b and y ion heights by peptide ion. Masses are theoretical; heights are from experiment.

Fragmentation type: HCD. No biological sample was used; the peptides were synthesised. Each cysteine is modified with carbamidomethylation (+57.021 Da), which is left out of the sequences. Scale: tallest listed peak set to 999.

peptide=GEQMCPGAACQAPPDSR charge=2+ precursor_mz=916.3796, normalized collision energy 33
1226.558/999 [y12],571.283/869 [y5],262.151/470 [y2],315.130/430 [b3],1001.447/210 [y9],613.783/170 [y12++],
930.410/160 [y8],446.170/150 [b4],642.321/150 [y6],1386.589/150 [y13],474.231/90 [y4],187.071/80 [b2],
693.798/80 [y13++],1129.505/80 [y11],606.201/70 [b5],770.379/70 [y7],1072.484/70 [y10],175.119/40 [y1],
377.178/40 [y3],1517.629/40 [y14],831.312/30 [b8],902.349/30 [b9],1261.476/30 [b12],703.254/10 [b6]

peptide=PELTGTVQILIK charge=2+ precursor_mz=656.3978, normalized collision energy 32
227.103/999 [b2],972.609/549 [y9],1085.693/430 [y10],871.561/350 [y8],340.187/280 [b3],1214.735/190 [y11],
147.113/140 [y1],260.197/110 [y2],373.281/90 [y3],826.430/90 [b8],939.515/90 [b9],486.365/80 [y4],
614.424/80 [y5],814.540/70 [y7],441.234/60 [b4],713.492/40 [y6],1052.599/30 [b10],599.304/20 [b6],
698.372/10 [b7]

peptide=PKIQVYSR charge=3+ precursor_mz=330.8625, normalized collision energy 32
425.214/999 [y3],262.151/659 [y2],175.119/470 [y1],524.283/230 [y4],226.155/200 [b2],339.239/110 [b3],
652.341/110 [y5],765.425/50 [y6],467.298/40 [b4],213.111/20 [y3++]

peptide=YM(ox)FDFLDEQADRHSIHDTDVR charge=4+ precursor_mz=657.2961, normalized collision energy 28
772.693/999 [y19+++],274.187/877 [y2],311.106/289 [b2],723.670/233 [y18+++],685.328/189 [y17+++],897.412/189 [y15++],
821.705/122 [y20+++],953.954/122 [y16++],371.678/100 [y6++],636.305/100 [y16+++],742.348/100 [y6],605.289/89 [y5],
711.348/78 [y12++],775.377/78 [y13++],1027.488/78 [y17++],855.432/67 [y7],490.262/55 [y4],598.610/55 [y15+++],
784.999/55 [b19+++],458.174/44 [b3],560.268/44 [y14+++],1085.001/44 [y18++],618.316/33 [y10++],175.119/22 [y1],
573.201/22 [b4],675.829/22 [y11++],412.546/11 [y10+++]

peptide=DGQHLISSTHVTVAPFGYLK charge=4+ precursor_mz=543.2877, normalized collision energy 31
724.403/999 [y6],362.705/928 [y6++],638.818/856 [b12++],627.350/701 [y5],480.282/642 [y4],538.760/571 [b10++],
723.870/523 [b14++],588.294/452 [b11++],147.113/369 [y1],688.352/285 [b13++],260.197/274 [y2],551.257/190 [b5],
664.341/166 [b6],438.173/119 [b4],423.260/107 [y3],795.440/95 [y7],995.556/71 [y9],710.385/59 [y13++],
751.373/59 [b7],939.453/59 [b9],583.297/36 [b17+++],675.346/36 [b19+++],810.443/36 [y15++],398.224/24 [y7++],
426.214/24 [b12+++],515.267/24 [b15+++],1076.512/24 [b10],332.674/12 [b6++]

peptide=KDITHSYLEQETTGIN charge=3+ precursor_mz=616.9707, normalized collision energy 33
133.061/999 [y1],608.304/130 [b10++],672.825/110 [b11++],544.275/70 [b9++],246.145/50 [y2],479.753/50 [b8++],
595.320/50 [b5],1087.542/50 [b9],802.384/40 [b14++],845.415/40 [b7],958.499/40 [b8],244.129/30 [b2],
682.352/30 [b6],723.349/30 [b12++],357.213/20 [b3],423.211/20 [b7++],458.261/20 [b4],803.391/20 [y14++],
1215.600/20 [b10],298.164/10 [b5++],303.166/10 [y3],341.680/10 [b6++],746.849/10 [y13++]